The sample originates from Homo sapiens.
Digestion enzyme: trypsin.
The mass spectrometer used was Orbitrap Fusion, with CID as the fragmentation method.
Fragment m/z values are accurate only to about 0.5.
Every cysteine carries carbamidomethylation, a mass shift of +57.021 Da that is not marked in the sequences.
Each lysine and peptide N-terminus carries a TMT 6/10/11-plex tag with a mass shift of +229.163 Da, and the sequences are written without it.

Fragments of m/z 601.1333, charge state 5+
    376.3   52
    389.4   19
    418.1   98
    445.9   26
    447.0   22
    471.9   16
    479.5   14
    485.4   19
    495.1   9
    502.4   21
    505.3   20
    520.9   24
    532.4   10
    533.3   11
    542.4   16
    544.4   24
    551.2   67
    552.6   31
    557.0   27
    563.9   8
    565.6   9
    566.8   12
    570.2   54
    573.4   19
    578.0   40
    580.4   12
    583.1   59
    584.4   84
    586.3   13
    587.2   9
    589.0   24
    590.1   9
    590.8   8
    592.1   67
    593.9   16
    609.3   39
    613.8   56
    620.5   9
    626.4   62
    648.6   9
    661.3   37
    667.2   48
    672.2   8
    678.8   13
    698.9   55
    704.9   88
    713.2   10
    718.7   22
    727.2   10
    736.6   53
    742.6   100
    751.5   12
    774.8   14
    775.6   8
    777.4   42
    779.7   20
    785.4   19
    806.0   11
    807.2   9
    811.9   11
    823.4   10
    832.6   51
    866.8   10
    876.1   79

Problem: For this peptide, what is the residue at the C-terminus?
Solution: The residue is lysine (K).

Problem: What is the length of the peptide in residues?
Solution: Number of residues: 23.

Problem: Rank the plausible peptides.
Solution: {"AYSPELIVHPVLDSPNAVHEVEK": "99%"}

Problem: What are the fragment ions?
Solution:
y1 376.3
y6^2 or y11^3 485.4
y2 505.3
b3-H2O 533.3
b3 551.2
y16^3 667.2
y17^3 704.9
y18^3 742.6
b5 777.4
b13^2 832.6
b14^2 876.1

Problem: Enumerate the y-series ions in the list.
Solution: y1, y2, y16, y17 and y18.

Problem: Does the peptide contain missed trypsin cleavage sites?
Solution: No, none.

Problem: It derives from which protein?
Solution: ATP-dependent (S)-NAD(P)H-hydrate dehydratase (NAXD, Q8IW45), residues 118 to 140.